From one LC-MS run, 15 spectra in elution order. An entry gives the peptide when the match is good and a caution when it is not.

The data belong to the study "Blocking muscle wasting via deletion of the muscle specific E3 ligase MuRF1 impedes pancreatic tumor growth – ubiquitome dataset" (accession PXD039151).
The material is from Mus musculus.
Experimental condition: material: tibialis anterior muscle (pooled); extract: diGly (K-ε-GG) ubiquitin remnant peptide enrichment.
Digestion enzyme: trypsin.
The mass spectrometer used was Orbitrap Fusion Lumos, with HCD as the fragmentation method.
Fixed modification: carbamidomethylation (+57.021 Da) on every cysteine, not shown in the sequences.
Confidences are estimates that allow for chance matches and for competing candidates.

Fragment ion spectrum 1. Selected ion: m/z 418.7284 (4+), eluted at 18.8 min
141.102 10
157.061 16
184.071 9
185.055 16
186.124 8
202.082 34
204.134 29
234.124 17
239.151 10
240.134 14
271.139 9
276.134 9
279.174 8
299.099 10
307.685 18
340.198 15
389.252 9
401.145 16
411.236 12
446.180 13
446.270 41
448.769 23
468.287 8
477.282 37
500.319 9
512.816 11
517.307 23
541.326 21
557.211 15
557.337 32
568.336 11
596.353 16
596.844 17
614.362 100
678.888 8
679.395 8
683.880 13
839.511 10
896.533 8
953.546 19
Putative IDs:
#1 SNNFQKPK(gg)PAK(gg)GK [strong, 85%]
PTMs: a diglycine remnant of ubiquitin on K8 and a diglycine remnant of ubiquitin on K11 | Chemical formula: C72H118N24O22 | Precursor neutral mass: 1670.884 Da
Annotation: {"614.362": "y5+", "446.270": "y3+", "477.282": "y7++", "202.082": "b2+", "204.134": "y2+", "517.307": "y4+", "541.326": "y8++", "953.546": "y7+", "307.685": "y5++", "596.844": "y9-NH3++", "185.055": "b2-NH3+", "596.353": "internal QKPK(gg)", "340.198": "internal PK(gg)", "411.236": "internal K(gg)PA", "299.099": "b3-NH3+", "276.134": "internal FQ", "184.071": "b2-H2O+", "679.395": "y10++ 13C", "678.888": "y10++", "186.124": "y2-H2O+"}

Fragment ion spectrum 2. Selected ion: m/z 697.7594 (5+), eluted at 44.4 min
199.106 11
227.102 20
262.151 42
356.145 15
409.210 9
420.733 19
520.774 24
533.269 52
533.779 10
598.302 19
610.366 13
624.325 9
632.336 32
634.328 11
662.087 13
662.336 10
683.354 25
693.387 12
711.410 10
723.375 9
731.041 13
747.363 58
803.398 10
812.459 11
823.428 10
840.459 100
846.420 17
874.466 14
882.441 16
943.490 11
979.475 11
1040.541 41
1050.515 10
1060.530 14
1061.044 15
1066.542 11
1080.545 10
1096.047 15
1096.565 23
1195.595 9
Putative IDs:
#1 KRPEVTEPEEVASEEK(gg)LHK(gg)PPVDVGVDSR [strong, 85%]
PTMs: a diglycine remnant of ubiquitin on K16 and a diglycine remnant of ubiquitin on K19 | Chemical formula: C148H242N44O53 | Precursor neutral mass: 3483.761 Da
Annotation: {"840.459": "b7+", "747.363": "y7+", "533.269": "y5+", "262.151": "y2+", "1040.541": "y10+", "632.336": "y6+", "683.354": "b12++", "520.774": "y10++", "227.102": "internal PE", "420.733": "b7++", "598.302": "b10++", "846.420": "y8+", "882.441": "y22+++", "1096.047": "y18++", "356.145": "internal EPE", "1060.530": "y17++", "610.366": "b5+", "731.041": "y18+++", "812.459": "a7+", "943.490": "y9+", "199.106": "internal PE-CO", "1066.542": "b9+", "711.410": "b6+", "533.779": "b9++", "823.428": "b7-NH3+", "1195.595": "b10+", "409.210": "internal PPVD"}

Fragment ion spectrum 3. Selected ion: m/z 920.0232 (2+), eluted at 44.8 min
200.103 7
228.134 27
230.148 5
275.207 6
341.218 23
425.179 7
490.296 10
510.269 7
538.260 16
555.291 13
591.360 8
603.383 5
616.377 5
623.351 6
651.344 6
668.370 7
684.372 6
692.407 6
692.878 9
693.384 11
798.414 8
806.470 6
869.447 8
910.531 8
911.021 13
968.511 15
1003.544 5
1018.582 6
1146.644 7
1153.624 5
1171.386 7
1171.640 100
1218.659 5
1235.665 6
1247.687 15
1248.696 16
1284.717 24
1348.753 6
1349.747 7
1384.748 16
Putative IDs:
#1 VQLLHTQNTSLINTKK picked at isotope +1 [strong, 90%]
PTMs: none | Chemical formula: C80H140N24O25 | Precursor neutral mass: 1838.032 Da (M+1 peak)
Annotation: {"228.134": "b2+", "341.218": "b3+", "1384.748": "y12+", "1248.696": "y11+ 13C", "1247.687": "y11+", "911.021": "p-NH3++", "693.384": "y12++ 13C", "490.296": "y4+", "692.878": "y12++", "910.531": "p-H2O++", "591.360": "b5+", "1146.644": "y10+", "1349.747": "b12+ 13C", "684.372": "y12-NH3++", "1235.665": "b11+", "1348.753": "b12+", "692.407": "b6+", "275.207": "y2+", "1018.582": "y9+", "1218.659": "b11-NH3+", "603.383": "y5+"}

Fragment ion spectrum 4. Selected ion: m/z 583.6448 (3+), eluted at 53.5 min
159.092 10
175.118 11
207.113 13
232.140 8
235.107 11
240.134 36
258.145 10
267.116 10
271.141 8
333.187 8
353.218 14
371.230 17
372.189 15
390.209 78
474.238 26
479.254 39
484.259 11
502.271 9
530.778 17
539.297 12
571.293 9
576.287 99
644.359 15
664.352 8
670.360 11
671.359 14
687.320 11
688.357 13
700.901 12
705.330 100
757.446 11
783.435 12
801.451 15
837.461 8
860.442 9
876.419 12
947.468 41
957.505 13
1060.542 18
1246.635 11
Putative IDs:
#1 EKIMSVIK(gg)EWGTGR picked at isotope +1 [very strong, 99%]
PTMs: a diglycine remnant of ubiquitin on K8 | Chemical formula: C76H126N22O23S | Precursor neutral mass: 1747.913 Da (M+1 peak)
Annotation: {"705.330": "y6+", "576.287": "y5+", "390.209": "y4+", "947.468": "y7+", "240.134": "b2-H2O+", "474.238": "y7++", "1060.542": "y8+", "371.230": "b3+", "530.778": "y8++", "801.451": "b7+", "372.189": "internal K(gg)E", "353.218": "b3-H2O+", "671.359": "b6-H2O+ 13C", "783.435": "b7-H2O+", "670.360": "b6-H2O+", "175.118": "y1+", "687.320": "y6-H2O+", "484.259": "b4-H2O+", "159.092": "imm(W)", "258.145": "b2+", "571.293": "b5-H2O+", "502.271": "b4+", "333.187": "y3+", "232.140": "y2+"}

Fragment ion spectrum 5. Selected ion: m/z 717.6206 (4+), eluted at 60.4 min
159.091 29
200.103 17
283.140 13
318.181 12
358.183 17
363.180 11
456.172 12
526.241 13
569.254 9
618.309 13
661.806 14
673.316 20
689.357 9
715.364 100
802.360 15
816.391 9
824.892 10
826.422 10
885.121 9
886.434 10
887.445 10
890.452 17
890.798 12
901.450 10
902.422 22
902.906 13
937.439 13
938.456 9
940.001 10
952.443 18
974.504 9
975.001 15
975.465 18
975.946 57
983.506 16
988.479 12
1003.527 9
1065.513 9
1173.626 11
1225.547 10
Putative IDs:
#1 GLFITIHDKGHIATM(ox)LNSWPEDNIK picked at isotope +1 [strong, 85%]
PTMs: oxidation on M15 | Chemical formula: C129H200N34O38S | Precursor neutral mass: 2866.453 Da (M+1 peak)
Annotation: {"715.364": "y6+", "159.091": "imm(W)", "673.316": "y11-NH3++", "358.183": "y6++", "983.506": "b18++", "975.001": "b18-NH3++", "618.309": "y5+", "456.172": "internal PEDN", "318.181": "b3+", "988.479": "y8+", "901.450": "y7+", "940.001": "b17++", "826.422": "b15++", "974.504": "b18-H2O++", "569.254": "internal PEDNI"}

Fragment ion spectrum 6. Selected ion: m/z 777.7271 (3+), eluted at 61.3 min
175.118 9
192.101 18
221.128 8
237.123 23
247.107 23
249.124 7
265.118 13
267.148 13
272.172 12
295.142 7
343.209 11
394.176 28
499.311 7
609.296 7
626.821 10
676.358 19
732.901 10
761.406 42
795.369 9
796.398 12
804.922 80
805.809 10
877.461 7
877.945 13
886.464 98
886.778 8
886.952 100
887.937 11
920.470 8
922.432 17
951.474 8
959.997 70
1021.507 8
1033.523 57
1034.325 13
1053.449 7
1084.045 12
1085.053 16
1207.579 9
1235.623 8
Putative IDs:
#1 YTFFYSGIVSEVHATERPAR picked at isotope +1 [very strong, 99%]
PTMs: none | Chemical formula: C107H156N28O31 | Precursor neutral mass: 2330.159 Da (M+1 peak)
Annotation: {"886.464": "y16++", "804.922": "y15++", "959.997": "y17++", "1033.523": "y18++", "761.406": "y14++", "394.176": "b3-H2O+", "247.107": "b2-H2O+", "237.123": "a2+", "676.358": "y12++", "265.118": "b2+", "267.148": "internal FF-CO", "877.945": "y16-NH3++", "796.398": "y15-NH3++", "1084.045": "y19++", "343.209": "y3+", "626.821": "y11++", "732.901": "y13++", "175.118": "y1+", "221.128": "internal TF-CO", "920.470": "y8-NH3+", "951.474": "y17-NH3++", "1235.623": "y11-NH3+", "877.461": "y16-H2O++", "295.142": "internal FF", "499.311": "y4+", "249.124": "internal TF"}

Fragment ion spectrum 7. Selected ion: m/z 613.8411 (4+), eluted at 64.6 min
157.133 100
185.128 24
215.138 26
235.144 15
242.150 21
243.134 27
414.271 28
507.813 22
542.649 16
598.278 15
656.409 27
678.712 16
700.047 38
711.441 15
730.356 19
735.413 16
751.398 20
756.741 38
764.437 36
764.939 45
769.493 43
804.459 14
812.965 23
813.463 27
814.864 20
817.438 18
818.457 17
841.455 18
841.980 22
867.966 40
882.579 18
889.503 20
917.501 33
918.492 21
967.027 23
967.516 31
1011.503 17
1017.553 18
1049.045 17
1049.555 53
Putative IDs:
#1 LEIYVVTAEGLRPVKEVGMYGK picked at isotope +1 [moderate, 75%]
Precursor neutral mass: 2451.335 Da (M+1 peak)
Annotation: {"867.966": "y16++", "917.501": "y17++", "243.134": "b2+", "215.138": "a2+", "967.027": "y18++", "889.503": "b8+", "817.438": "y15++", "818.457": "b7+"}

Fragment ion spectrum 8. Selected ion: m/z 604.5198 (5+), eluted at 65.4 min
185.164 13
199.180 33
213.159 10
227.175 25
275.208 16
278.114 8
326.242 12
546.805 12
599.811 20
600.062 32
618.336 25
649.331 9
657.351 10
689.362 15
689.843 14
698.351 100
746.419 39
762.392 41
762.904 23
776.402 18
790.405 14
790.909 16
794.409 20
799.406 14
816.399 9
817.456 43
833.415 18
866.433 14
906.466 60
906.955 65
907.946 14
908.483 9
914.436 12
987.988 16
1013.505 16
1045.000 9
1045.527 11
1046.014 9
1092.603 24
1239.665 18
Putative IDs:
#1 ILVLVSHSQDFLN(deam)GVCTNIIHMHNKK [weak, 60%]
#2 ILVLVSHSQDFLNGVCTNIIHMHNKK picked at isotope +1 [very weak, 5%]
Precursor neutral mass: 3017.563 Da
Annotation for the leading candidate: {"698.351": "y11++", "199.180": "a2+", "227.175": "b2+", "618.336": "y10++", "1092.603": "b10+", "762.904": "b14++", "794.409": "y6+", "1239.665": "b11+", "776.402": "y13++", "275.208": "y2+", "689.843": "y11-NH3++", "326.242": "b3+", "546.805": "b10++", "657.351": "y5+"}

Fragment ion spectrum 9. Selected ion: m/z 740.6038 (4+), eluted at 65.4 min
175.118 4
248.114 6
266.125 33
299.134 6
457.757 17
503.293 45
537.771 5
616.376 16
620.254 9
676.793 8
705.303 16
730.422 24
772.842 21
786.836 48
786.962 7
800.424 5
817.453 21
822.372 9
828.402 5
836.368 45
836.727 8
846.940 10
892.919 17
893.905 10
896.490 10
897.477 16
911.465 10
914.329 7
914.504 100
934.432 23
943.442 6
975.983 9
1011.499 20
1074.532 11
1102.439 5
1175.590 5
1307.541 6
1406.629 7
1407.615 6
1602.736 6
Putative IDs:
#1 AGHPFMW(diox)NEHLGYVLTCPSNLGTGLR [moderate, 70%]
#2 AGHPFM(diox)WNEHLGYVLTCPSNLGTGLR [very weak, 15%]
Precursor neutral mass: 2958.386 Da
Annotation for the leading candidate: {"914.504": "y9+", "786.836": "b13++", "836.368": "b14++", "503.293": "y5+", "266.125": "b3+", "730.422": "y7+", "934.432": "b16-H2O++", "817.453": "y8+", "892.919": "b15++", "457.757": "y9++", "616.376": "y6+", "705.303": "b12++", "897.477": "y9-NH3+", "1074.532": "y10+", "896.490": "y9-H2O+", "620.254": "b10++", "676.793": "b11++", "943.442": "b16++", "299.134": "internal PSN", "248.114": "b3-H2O+", "800.424": "y8-NH3+", "537.771": "y10++", "1175.590": "y11+", "1102.439": "b9+", "175.118": "y1+"}

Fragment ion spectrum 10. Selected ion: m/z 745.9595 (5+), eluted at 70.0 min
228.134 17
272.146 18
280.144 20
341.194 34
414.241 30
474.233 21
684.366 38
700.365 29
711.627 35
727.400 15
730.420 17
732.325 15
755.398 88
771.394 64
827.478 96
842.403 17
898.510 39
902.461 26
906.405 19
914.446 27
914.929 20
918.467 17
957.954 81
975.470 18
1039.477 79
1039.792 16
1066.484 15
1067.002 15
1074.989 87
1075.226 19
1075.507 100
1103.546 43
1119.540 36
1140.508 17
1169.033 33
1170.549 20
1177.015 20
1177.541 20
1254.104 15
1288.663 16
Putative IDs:
#1 RMWP(ox)LAFGSGVGLGMAYSNCQHDFQAPYLLHGK picked at isotope +1 [weak, 40%]
#2 RM(ox)WPLAFGSGVGLGMAYSNCQHDFQAPYLLHGK picked at isotope +1 [very weak, 30%]
#3 RMWPLAFGSGVGLGM(ox)AYSNCQHDFQAPYLLHGK picked at isotope +1 [very weak, 25%]
#4 RMW(ox)PLAFGSGVGLGMAYSNCQHDFQAPYLLHGK picked at isotope +1 [very weak, 5%]
Precursor neutral mass: 3724.761 Da (M+1 peak)
Annotation for the leading candidate: {"827.478": "y7+", "1074.989": "y18++", "957.954": "y16++", "1039.477": "y17++", "771.394": "b6+", "898.510": "y8+", "1119.540": "b10+", "341.194": "y3+", "1169.033": "y20++", "414.241": "y7++", "700.365": "b5+", "914.446": "y15++", "474.233": "b3+", "975.470": "b8+", "1140.508": "y19++", "918.467": "b7+", "228.134": "internal GLG", "730.420": "y6+", "1288.663": "y11+", "1066.484": "y18-NH3++", "1254.104": "y22++"}

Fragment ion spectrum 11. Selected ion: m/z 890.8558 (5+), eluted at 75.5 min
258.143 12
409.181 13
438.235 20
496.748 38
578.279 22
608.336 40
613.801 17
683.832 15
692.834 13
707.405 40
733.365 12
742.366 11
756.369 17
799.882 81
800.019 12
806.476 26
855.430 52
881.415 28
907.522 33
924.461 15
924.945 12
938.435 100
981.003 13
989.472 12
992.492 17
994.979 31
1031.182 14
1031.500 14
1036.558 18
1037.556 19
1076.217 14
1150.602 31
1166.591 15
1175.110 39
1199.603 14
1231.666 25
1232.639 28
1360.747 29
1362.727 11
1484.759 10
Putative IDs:
#1 AEAHFSLVHYAGTVDYNIIGW(diox)LDKNKDPLNETVVGLYQK [strong, 85%]
PTMs: dioxidation on W21 | Chemical formula: C203H305N51O62 | Precursor neutral mass: 4449.243 Da
Annotation: {"938.435": "b17++", "799.882": "b15++", "855.430": "b8+", "608.336": "y5+", "707.405": "y6+", "1175.110": "y20++", "496.748": "b9++", "907.522": "y8+", "994.979": "b18++", "1150.602": "y10+", "1360.747": "y12+", "881.415": "b16++", "806.476": "y7+", "1231.666": "y21++", "578.279": "b10++", "438.235": "y3+", "1037.556": "y18++", "1036.558": "y9+", "992.492": "b9+", "613.801": "b11++", "756.369": "b7+", "1166.591": "y20-NH3++", "683.832": "b13-H2O++", "692.834": "b13++", "981.003": "y17++", "409.181": "b4+", "733.365": "b14-H2O++", "258.143": "y2-NH3+", "742.366": "b14++"}

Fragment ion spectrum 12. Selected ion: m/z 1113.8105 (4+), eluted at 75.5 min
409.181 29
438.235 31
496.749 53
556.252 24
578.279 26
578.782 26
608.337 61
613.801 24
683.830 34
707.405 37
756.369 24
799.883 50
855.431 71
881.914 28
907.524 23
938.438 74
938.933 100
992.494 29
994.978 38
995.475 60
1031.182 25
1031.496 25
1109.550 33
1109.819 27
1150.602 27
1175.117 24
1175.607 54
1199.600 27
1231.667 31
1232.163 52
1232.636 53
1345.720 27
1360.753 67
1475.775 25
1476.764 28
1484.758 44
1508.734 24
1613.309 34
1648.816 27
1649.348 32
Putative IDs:
#1 AEAHFSLIHYAGTVDYNITGW(diox)LDKNKDPLNETVVGLYQK [very weak, 35%]
Precursor neutral mass: 4451.213 Da
Annotation: {"1360.753": "y12+", "608.337": "y5+", "707.405": "y6+", "1109.550": "p-NH3++++", "438.235": "y3+", "409.181": "b4+", "1150.602": "y10+", "1031.496": "b27+++", "1475.775": "y13+", "1175.117": "y20++", "756.369": "b7+", "556.252": "b5+", "907.524": "y8+"}

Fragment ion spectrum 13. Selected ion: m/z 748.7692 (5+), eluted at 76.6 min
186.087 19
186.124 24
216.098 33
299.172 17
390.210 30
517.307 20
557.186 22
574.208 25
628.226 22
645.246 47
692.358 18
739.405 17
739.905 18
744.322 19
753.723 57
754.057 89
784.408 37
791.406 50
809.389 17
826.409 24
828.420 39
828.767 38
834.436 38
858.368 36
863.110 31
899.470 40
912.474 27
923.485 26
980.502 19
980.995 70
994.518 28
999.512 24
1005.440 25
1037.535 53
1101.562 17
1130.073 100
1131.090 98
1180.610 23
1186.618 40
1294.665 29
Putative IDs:
#1 QDSNEAVGGFFSQIGQLYMVHHLWAYKDLQTR picked at isotope +1 [very strong, 98%]
PTMs: none | Chemical formula: C169H248N46O49S | Precursor neutral mass: 3738.810 Da (M+1 peak)
Annotation: {"1130.073": "y18++", "754.057": "y18+++ 13C", "980.995": "y15++", "753.723": "y18+++", "1037.535": "y16++", "791.406": "y19+++", "645.246": "b6+", "1186.618": "y19++", "899.470": "y14++", "784.408": "y12++", "858.368": "b9+", "216.098": "a2+", "863.110": "y21+++", "994.518": "y8+", "923.485": "y7+", "1005.440": "b10+", "574.208": "b5+", "1180.610": "y9+", "557.186": "b5-NH3+", "628.226": "b6-NH3+", "517.307": "y4+", "744.322": "b7+", "186.087": "internal GQ", "1101.562": "y17++", "299.172": "internal QIG"}

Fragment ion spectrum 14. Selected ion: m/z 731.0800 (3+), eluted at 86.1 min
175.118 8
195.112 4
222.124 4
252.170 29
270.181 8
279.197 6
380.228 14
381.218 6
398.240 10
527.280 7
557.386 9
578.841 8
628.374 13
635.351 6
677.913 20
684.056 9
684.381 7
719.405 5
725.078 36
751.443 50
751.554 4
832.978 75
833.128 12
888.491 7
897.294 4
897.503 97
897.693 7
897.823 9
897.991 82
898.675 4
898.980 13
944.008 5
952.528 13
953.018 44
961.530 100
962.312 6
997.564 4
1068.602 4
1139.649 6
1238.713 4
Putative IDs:
#1 (fo)-LKQEYFVVAATLQDIIRR [strong, 90%]
PTMs: formylation on the N-terminus | Chemical formula: C100H163N27O28 | Precursor neutral mass: 2190.218 Da
Annotation: {"961.530": "y16++", "897.503": "y15++", "832.978": "y14++", "751.443": "y13++", "953.018": "y16-NH3++", "725.078": "p-H2O+++", "252.170": "b2-H2O+", "677.913": "y12++", "380.228": "b3-H2O+", "952.528": "y16-H2O++", "628.374": "y11++", "398.240": "b3+", "684.056": "y17+++", "557.386": "y4+", "270.181": "b2+", "175.118": "y1+", "578.841": "y10++", "527.280": "b4+", "888.491": "y15-H2O++", "1139.649": "y10-NH3+", "381.218": "b3-NH3+", "279.197": "y4++", "997.564": "y8-NH3+", "1068.602": "y9-NH3+", "1238.713": "y11-NH3+"}

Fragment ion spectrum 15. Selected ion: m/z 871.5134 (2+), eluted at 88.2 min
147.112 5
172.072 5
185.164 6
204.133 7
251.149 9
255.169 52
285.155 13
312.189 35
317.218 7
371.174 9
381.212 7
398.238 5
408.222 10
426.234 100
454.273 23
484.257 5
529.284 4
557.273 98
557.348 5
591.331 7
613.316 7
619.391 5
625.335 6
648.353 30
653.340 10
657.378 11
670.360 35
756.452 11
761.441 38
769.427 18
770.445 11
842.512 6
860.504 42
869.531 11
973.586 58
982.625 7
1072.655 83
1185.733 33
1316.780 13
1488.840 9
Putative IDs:
#1 (fo)-LLGNMIVIVLGHHLGK [strong, 90%]
PTMs: formylation on the N-terminus | Chemical formula: C80H136N22O19S | Precursor neutral mass: 1741.012 Da
Annotation: {"426.234": "b4+", "557.273": "b5+", "1072.655": "y10+", "973.586": "y9+", "255.169": "b2+", "860.504": "y8+", "761.441": "y7+", "312.189": "b3+", "670.360": "b6+", "1185.733": "y11+", "648.353": "y6+", "454.273": "y4+", "769.427": "b7+", "285.155": "internal LGN", "1316.780": "y12+", "408.222": "b4-H2O+", "653.340": "b6-NH3+", "251.149": "internal HL", "317.218": "y3+", "204.133": "y2+", "591.331": "y5+", "172.072": "internal GN", "147.112": "y1+", "398.238": "a4+"}